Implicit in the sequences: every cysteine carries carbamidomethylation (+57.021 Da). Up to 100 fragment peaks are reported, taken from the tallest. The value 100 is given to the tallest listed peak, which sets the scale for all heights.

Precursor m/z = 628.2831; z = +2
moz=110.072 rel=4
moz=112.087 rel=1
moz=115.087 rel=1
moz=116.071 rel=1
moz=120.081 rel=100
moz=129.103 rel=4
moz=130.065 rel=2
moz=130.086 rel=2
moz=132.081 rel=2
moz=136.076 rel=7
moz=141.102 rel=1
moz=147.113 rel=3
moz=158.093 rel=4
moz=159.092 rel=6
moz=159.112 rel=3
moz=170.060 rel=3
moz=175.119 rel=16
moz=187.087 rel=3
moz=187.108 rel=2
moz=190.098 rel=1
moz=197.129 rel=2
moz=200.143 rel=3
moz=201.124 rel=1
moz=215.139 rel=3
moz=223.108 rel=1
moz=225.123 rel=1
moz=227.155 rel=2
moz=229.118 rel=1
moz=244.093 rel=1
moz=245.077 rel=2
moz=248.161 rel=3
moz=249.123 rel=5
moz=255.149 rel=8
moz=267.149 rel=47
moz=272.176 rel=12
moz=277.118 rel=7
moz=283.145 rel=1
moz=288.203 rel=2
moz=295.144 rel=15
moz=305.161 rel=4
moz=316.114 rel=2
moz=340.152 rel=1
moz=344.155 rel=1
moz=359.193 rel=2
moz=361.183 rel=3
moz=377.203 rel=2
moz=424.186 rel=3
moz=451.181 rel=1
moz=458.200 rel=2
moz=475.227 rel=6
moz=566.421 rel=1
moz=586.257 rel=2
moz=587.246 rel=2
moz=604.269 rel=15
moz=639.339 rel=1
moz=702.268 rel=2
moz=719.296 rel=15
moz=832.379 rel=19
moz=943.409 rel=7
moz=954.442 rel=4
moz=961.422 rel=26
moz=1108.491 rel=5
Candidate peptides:
#1 FFELDENGER, high
Modifications: none; Calculated mass: 1254.5517 Da; Precursor error: -0.0 ppm; Intensity explained: 75%; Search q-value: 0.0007; Precursor neutral mass: 1254.552 Da; Stretches of unproven order: G8-E9
Fragment assignments:
R-NH3 immonium: 112.087
F immonium: 120.081
y(1)-NH3: 158.093
y(1): 175.119
internal-LD-CO: 201.124
internal-LD: 229.118
internal-EN: 244.093
internal-DE: 245.077
internal-FE-CO: 249.123
a(2): 267.149
internal-FE: 277.118
b(2): 295.144
y(3)-NH3: 344.155
y(3): 361.183
b(3): 424.186
y(4)-NH3: 458.200
y(4): 475.227
y(5)-H2O: 586.257
y(5)-NH3: 587.246
y(5): 604.269
y(6)-NH3: 702.268
y(6): 719.296
y(7): 832.379
y(8)-H2O: 943.409
y(8): 961.422
y(9): 1108.491

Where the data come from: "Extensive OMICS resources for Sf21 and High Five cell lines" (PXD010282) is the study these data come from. Organisms in this study: Spodoptera frugiperda and Trichoplusia ni. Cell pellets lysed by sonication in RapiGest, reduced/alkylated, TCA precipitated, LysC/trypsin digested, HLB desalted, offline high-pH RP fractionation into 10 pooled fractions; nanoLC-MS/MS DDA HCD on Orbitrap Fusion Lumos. Sample details: strain: Sf21; material: cells; extract: tryptic peptides, high pH reversed-phase prefractionated; method: MaxQuant Andromeda peak list, HCD FTMS. The proteins underwent trypsin digestion. Charge deconvolution was applied to those fragments whose charge was readable.